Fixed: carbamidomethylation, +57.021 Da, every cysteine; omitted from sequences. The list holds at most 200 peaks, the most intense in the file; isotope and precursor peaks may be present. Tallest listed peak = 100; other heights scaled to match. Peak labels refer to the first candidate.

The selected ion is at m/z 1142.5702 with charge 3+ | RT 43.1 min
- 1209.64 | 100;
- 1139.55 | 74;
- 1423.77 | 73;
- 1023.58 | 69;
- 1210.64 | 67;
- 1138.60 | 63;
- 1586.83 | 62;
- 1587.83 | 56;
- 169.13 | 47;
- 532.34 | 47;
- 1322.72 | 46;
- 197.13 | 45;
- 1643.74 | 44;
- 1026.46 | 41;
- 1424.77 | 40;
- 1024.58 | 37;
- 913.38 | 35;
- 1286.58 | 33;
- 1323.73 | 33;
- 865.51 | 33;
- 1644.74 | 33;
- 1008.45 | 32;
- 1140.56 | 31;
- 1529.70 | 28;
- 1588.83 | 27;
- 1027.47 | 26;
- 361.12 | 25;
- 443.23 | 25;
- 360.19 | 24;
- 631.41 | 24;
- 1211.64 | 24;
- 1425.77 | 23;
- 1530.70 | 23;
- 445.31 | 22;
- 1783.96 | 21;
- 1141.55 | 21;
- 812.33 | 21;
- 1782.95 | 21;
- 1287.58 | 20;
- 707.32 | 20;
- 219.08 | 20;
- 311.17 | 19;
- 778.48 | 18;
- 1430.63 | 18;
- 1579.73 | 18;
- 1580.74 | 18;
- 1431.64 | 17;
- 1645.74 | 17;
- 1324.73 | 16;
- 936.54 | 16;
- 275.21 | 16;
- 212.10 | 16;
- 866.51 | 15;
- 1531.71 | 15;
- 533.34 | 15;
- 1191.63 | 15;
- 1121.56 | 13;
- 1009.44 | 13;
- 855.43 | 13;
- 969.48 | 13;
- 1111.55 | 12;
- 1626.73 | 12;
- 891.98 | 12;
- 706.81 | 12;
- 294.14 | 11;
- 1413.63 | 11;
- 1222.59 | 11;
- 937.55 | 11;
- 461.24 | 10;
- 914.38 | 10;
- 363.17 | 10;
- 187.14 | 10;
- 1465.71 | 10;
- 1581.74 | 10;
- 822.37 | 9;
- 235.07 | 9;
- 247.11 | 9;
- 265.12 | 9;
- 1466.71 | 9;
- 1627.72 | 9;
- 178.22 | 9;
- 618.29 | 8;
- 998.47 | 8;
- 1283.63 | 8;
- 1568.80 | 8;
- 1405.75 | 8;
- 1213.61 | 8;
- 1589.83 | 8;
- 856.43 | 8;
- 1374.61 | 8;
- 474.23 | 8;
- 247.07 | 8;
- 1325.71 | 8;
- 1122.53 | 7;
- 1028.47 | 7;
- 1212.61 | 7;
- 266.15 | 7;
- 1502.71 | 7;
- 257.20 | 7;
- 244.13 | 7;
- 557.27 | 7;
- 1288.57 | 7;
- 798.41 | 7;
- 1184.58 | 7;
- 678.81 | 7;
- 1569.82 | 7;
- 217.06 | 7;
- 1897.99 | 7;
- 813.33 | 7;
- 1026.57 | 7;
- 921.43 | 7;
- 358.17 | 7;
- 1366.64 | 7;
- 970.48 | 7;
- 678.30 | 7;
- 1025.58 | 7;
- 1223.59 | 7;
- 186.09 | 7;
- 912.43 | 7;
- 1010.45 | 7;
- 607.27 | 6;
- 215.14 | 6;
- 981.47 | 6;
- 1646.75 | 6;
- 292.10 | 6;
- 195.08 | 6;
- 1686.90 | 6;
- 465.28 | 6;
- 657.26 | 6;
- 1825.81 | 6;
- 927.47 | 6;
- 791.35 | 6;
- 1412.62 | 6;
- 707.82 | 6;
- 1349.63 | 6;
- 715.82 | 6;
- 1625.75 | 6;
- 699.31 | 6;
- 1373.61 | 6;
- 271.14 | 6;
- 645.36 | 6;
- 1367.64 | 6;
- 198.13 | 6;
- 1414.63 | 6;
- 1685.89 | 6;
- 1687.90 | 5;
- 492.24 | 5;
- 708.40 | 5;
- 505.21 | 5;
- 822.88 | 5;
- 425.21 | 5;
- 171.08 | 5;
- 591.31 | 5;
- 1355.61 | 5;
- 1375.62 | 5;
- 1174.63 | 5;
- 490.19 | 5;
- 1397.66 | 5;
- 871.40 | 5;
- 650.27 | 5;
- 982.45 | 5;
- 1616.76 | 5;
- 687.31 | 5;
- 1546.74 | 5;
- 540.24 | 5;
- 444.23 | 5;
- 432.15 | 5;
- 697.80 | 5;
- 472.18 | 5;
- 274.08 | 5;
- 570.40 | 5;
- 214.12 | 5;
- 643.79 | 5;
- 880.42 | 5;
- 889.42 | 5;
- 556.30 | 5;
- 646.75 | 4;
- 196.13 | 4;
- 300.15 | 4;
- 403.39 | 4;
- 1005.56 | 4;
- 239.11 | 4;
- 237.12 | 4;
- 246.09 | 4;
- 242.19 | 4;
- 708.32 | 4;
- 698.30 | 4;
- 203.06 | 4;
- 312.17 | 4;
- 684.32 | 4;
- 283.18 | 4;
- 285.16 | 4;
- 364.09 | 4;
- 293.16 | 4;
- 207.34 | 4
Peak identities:
* 275.21 = y2
* 445.31 = y4
* 532.34 = y5
* 631.41 = y6
* 778.48 = y7
* 865.51 = y8
* 936.54 = y9
* 1023.58 = y10
* 1138.60 = y11
* 1209.64 = y12
* 1322.72 = y13
* 1423.77 = y14
* 1586.83 = y15
* 1685.89 = y16
* 1782.95 = y17
* 891.98 = y17++
* 247.07 = b2
* 361.12 = b3
* 432.15 = b4
* 812.33 = b8
* 913.38 = b9
* 1026.46 = b10
* 1139.55 = b11
* 1286.58 = b12
* 643.79 = b12++
* 1373.61 = b13
* 687.31 = b13++
* 1430.63 = b14
* 715.82 = b14++
* 1529.70 = b15
* 1643.74 = b16
* 822.37 = b16++
* 257.20 = y2-H2O
* 1005.56 = y10-H2O
* 1191.63 = y12-H2O
* 1405.75 = y14-H2O
* 657.26 = b7-H2O
* 1008.45 = b10-H2O
* 1222.59 = b12-CH4SO
* 1355.61 = b13-H2O
* 678.30 = b13-H2O++
* 1366.64 = b14-CH4SO
* 1412.62 = b14-H2O
* 706.81 = b14-H2O++
* 1465.71 = b15-CH4SO
* 1579.73 = b16-CH4SO
* 1626.73 = b16-NH3
* 219.08 = a2
* 998.47 = a10
* 1111.55 = a11
* 169.13 = int(PV-CO)
* 186.09 = int(NA)
* 187.14 = int(TL-CO)
* 197.13 = int(PV)
* 203.06 = int(DS)
* 212.10 = int(NP)
* 214.12 = int(VN)
* 215.14 = int(TL)
* 217.06 = int(M[Oxidation]S-H2O)
* 235.07 = int(M[Oxidation]S)
* 237.12 = int(YT-CO)
* 239.11 = int(HT)
* 242.19 = int(LK)
* 244.13 = int(GSV)
* 246.09 = int(MN)
* 247.11 = int(YT-H2O)
* 265.12 = int(YT)
* 271.14 = int(GVN)
* 274.08 = int(M[Oxidation]SG-H2O)
* 292.10 = int(M[Oxidation]SG)
* 300.15 = int(LAD)
* 311.17 = int(VNP)
* 358.17 = int(SGVN)
* 360.19 = int(PVY)
* 425.21 = int(SVHT)
* 461.24 = int(LIM[Oxidation]S)
* 465.28 = int(HTLI)
* 474.23 = int(NPVY)
* 645.36 = int(PVYTLA)
* 198.13 = int(PV) 13C
* 312.17 = int(VNP) 13C
* 533.34 = y5 13C
* 678.81 = b13-H2O++ 13C
* 707.32 = b14-H2O++ 13C
* 707.82 = b14-H2O++ 13C2
* 708.32 = b14-H2O++ 13C3
* 813.33 = b8 13C
* 822.88 = b16++ 13C
* 866.51 = y8 13C
* 914.38 = b9 13C
* 937.55 = y9 13C
* 1024.58 = y10 13C
* 1025.58 = y10 13C2
* 1027.47 = b10 13C
* 1028.47 = b10 13C2
* 1140.56 = b11 13C
* 1141.55 = b11 13C2
* 1210.64 = y12 13C
* 1211.64 = y12 13C2
* 1223.59 = b12-CH4SO 13C
* 1287.58 = b12 13C
* 1323.73 = y13 13C
* 1324.73 = y13 13C2
* 1367.64 = b14-CH4SO 13C
* 1374.61 = b13 13C
* 1375.62 = b13 13C2
* 1424.77 = y14 13C
* 1425.77 = y14 13C2
* 1431.64 = b14 13C
* 1466.71 = b15-CH4SO 13C
* 1530.70 = b15 13C
* 1531.71 = b15 13C2
* 1580.74 = b16-CH4SO 13C
* 1581.74 = b16-CH4SO 13C2
* 1587.83 = y15 13C
* 1588.83 = y15 13C2
* 1589.83 = y15 13C3
* 1627.72 = b16-NH3 13C
* 1644.74 = b16 13C
* 1645.74 = b16 13C2
* 1646.75 = b16 13C3
* 1686.90 = y16 13C
* 1687.90 = y16 13C2
* 1783.96 = y17 13C
Interpretation: DMNAGSVHTLIM[Oxidation]SGVNPVYTLADSASFVSGLKK (confidence 0.99)
Modified residues: oxidation on M12
Formula: C149H241N39O49S2
Monoisotopic mass: 3424.7007 Da
Bond coverage: 26 of 32
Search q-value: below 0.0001
Source protein: 4Fe-4S ferredoxin, iron-sulfur binding domain protein (Fjoh_1635, A5FJF2)
Stretches of unproven order: D1-M2, G5-H8, G30-L31

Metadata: The sample was sourced from Flavobacterium johnsoniae UW101. Sample details: strain: UW101; material: soluble fraction; extract: SDS-PAGE gel bands, trypsin digest. Digestion of the proteins employed trypsin. MS instrument: Orbitrap Fusion Lumos.